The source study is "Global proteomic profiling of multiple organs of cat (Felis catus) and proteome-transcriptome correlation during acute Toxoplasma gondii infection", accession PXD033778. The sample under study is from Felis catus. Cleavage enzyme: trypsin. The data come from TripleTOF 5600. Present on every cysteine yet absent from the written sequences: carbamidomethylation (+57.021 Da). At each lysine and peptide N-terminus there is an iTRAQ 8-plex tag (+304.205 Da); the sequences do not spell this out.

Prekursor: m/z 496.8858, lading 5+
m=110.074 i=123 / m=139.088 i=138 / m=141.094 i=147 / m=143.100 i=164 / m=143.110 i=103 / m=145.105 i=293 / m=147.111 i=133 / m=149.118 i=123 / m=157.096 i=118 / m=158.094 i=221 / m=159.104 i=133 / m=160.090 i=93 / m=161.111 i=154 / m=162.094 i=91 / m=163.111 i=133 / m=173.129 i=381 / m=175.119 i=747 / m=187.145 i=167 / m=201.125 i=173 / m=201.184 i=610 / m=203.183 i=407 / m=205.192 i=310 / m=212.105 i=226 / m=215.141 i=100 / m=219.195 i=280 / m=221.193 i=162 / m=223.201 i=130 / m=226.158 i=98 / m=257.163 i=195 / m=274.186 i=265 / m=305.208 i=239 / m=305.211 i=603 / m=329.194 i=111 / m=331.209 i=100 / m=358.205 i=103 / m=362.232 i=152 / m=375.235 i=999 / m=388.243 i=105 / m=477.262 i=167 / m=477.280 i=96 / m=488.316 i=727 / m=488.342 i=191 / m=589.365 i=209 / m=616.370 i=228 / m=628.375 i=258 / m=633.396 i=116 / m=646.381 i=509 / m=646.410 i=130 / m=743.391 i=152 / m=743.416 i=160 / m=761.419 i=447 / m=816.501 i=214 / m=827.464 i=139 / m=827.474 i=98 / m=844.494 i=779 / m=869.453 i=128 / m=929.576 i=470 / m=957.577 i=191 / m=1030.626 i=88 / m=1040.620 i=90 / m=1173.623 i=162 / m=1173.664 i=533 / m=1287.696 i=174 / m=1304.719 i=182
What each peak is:
y3: 375.235
b5: 844.494
y1: 175.119
y4: 488.316
tag ion: 305.211
b8: 1173.664
y6: 646.381
y7: 761.419
internal TV-CO: 173.129
y2: 274.186
y6-H2O: 628.375
b3-NH3: 616.370
y1-NH3: 158.094
a5: 816.501
y5: 589.365
y2-NH3: 257.163
b6: 957.577
b9: 1287.696
internal TV: 201.125
internal IT-CO: 187.145
y7-H2O: 743.416
b5-NH3: 827.464
b3: 633.396
y3-NH3: 358.205
internal IT: 215.141
parent 3+: 827.474
b7-H2O: 1040.620
Hits: {"TARPNITDNKDGTITVR": "99%"}
Chemical formula: C91[13C]14H182N32[15N]2O34; Precursor mass error: -1.7 ppm; Matched intensity: 57%; Cleavages seen: 12 of 16; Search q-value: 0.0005; Protein match: Calponin-homology (CH) domain-containing protein (FLNC, A0ABI7X0H7); Location: 1825-1841; Species: Felis catus; Neutral mass: 2479.393 Da